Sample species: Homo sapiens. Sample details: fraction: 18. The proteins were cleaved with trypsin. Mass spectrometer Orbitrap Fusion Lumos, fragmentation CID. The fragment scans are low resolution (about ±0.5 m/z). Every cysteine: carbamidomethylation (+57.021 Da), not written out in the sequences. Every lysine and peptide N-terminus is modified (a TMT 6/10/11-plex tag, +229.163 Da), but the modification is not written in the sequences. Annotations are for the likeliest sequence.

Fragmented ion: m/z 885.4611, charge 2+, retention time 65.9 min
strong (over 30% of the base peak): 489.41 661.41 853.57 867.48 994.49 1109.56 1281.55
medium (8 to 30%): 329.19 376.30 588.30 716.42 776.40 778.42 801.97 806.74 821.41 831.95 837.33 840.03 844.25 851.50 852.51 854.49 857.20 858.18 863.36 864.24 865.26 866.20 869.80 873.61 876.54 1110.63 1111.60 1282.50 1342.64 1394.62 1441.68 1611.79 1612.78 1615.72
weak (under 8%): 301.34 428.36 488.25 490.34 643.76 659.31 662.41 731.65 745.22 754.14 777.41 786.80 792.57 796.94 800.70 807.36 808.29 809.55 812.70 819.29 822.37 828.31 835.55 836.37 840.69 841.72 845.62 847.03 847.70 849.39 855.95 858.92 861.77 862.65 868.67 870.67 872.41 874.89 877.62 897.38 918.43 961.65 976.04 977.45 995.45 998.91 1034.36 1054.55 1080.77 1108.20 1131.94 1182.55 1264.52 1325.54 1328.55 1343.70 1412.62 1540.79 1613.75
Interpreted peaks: 301.34 = a1 | 329.19 = b1 | 376.30 = y1 | 428.36 = b2 | 489.41 = y2 | 490.34 = y2 isotope | 588.30 = b3 | 659.31 = b4 | 661.41 = y4 | 662.41 = y4 isotope | 716.42 = b5 | 776.40 = y5 | 777.41 = y5 isotope | 851.50 = a6 | 876.54 = parent-H2O^2 | 994.49 = b7 | 995.45 = b7 isotope | 1054.55 = y7 | 1109.56 = b8 | 1110.63 = b8 isotope | 1111.60 = y8 | 1182.55 = y9 | 1264.52 = b10-NH3 | 1281.55 = b10 | 1282.50 = b10 isotope | 1325.54 = y10-NH3 | 1342.64 = y10 | 1343.70 = y10 isotope | 1394.62 = b11 | 1441.68 = y11
Best candidate: VVCAGYDN(deam)GDIK (confident)
Mods: deamidation on N8
Chemical formula: C71[13C]8H126N16[15N]2O25S
Matched intensity: 47%
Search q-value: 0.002
Protein's organism: Homo sapiens
Residues whose order the peaks leave open: Y6-D7, G9-D10